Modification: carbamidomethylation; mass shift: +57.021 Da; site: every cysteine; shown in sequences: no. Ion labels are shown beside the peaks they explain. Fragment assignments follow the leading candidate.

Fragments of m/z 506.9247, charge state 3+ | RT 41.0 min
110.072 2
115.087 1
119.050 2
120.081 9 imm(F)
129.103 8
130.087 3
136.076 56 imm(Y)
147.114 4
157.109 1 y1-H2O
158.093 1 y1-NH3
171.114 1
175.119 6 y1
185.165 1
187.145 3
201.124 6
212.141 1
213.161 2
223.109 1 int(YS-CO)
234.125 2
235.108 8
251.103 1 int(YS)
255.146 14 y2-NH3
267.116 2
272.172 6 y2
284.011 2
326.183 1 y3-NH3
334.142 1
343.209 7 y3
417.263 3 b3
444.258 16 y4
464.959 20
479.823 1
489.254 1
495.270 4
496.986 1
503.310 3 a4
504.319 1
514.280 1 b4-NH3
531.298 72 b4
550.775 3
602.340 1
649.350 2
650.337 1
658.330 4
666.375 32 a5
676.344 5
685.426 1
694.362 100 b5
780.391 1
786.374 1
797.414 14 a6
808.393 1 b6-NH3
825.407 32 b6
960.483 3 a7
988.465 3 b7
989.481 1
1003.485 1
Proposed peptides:
#1 RLFNYMYSTAPR (0.99)
Modifications: none | Calculated monoisotopic mass: 1517.7449 Da | Precursor mass error: +4.8 ppm | Neutral mass: 1517.752 Da

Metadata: Biological source: Homo sapiens. Acquired with HCD fragmentation.